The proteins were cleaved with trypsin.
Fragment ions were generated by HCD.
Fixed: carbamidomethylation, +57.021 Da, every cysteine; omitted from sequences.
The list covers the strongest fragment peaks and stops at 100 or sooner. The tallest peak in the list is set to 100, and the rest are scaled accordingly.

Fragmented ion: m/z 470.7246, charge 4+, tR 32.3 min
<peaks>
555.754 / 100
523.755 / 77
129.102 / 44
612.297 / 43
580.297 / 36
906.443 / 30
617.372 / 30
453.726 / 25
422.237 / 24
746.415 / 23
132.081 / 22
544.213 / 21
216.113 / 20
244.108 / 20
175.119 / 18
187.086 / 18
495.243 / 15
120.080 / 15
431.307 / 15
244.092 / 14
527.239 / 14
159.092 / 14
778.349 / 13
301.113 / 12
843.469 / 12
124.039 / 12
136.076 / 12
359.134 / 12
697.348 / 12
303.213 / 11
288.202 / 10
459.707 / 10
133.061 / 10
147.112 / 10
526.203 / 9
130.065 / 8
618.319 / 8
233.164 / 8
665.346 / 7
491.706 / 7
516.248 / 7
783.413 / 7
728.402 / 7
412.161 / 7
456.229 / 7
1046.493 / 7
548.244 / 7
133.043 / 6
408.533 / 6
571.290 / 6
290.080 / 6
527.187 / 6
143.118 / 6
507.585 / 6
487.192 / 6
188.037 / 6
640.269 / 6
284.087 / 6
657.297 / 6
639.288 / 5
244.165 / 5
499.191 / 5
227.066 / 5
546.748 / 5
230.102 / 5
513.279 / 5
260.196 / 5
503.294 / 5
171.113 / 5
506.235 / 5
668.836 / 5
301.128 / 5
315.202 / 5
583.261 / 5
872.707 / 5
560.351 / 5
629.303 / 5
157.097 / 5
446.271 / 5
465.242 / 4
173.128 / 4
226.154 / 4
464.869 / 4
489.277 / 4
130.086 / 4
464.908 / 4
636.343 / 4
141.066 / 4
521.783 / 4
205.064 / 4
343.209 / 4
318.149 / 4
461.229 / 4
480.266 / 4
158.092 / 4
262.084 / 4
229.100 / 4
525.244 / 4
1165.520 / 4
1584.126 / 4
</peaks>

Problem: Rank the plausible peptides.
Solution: GWDQGLLGM(+15.99)CEGEKRK
Confidence: 99%

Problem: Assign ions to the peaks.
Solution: 555.75 (y9^2+); 523.76 (y9-64^2+); 129.10 (y1-18); 612.30 (y10^2+); 580.30 (y10-64^2+); 906.44 (y7); 617.37 (y5); 453.73 (y7^2+); 746.42 (y6); 544.21 (b5); 216.11 (a2); 244.11 (b2); 495.24 (y8-64^2+); 431.31 (y3); 244.09 (DQ internal); 527.24 (y8^2+); 159.09 (W immonium); 301.11 (DQG internal); 359.13 (b3); 697.35 (y12^2+); 303.21 (y2); 147.11 (y1); 526.20 (b5-18); 665.35 (y12-64^2+); 728.40 (y6-18); 133.04 (C(cam) immonium); 408.53 (y10^3+); 290.08 (CE internal); 527.19 (b5-17); 143.12 (GL-28 internal); 487.19 (b4); 640.27 (b6-17); 657.30 (b6); 639.29 (b6-18); 546.75 (y9-18^2+); 171.11 (GL internal); 668.84 (y11^2+); 560.35 (y4); 629.30 (a6); 130.09 (y1-17); 205.06 (GM(+15.99) internal); 318.15 (LGM(+15.99) internal); 262.08 (CE-28 internal)

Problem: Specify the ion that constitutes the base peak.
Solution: The peak at m/z 555.754 is y9^2+: the last 9 residues (GMCEGEKRK), charge 2+.